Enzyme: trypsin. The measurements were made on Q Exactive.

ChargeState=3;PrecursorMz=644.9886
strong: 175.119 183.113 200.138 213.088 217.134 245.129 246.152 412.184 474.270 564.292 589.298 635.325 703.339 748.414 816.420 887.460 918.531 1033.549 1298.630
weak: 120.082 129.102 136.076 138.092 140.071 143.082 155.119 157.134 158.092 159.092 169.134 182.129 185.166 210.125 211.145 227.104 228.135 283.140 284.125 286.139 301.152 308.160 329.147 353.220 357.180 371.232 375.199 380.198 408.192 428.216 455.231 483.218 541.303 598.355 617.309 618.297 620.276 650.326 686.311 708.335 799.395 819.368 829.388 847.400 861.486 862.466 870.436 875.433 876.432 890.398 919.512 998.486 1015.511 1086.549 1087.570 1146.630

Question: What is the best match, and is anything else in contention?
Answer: QVPFYPDAQALNDVEAR (99%)

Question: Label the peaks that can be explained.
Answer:
m/z 175.12: y1
m/z 246.15: y2
m/z 375.20: y3
m/z 474.27: y4
m/z 589.30: y5
m/z 703.34: y6
m/z 816.42: y7
m/z 887.46: y8
m/z 1015.51: y9
m/z 1086.55: y10
m/z 1298.63: y12
m/z 228.14: b2
m/z 635.33: b5
m/z 847.40: b7
m/z 158.09: y1-NH3
m/z 686.31: y6-NH3
m/z 799.40: y7-NH3
m/z 870.44: y8-NH3
m/z 998.49: y9-NH3
m/z 210.13: b2-H2O
m/z 308.16: b3-NH3
m/z 455.23: b4-NH3
m/z 617.31: b5-H2O
m/z 618.30: b5-NH3
m/z 829.39: b7-H2O
m/z 200.14: a2
m/z 213.09: int(PD)
m/z 217.13: int(PF-CO)
m/z 245.13: int(PF)
m/z 284.13: int(PDA)
m/z 329.15: int(NDV)
m/z 408.19: int(PFY)
m/z 412.18: int(PDAQ)
m/z 483.22: int(PDAQA)
m/z 620.28: int(PFYPD)
m/z 120.08: imm. F
m/z 136.08: imm. Y

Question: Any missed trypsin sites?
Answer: No missed cleavages.

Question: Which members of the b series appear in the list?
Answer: b2, b5 and b7.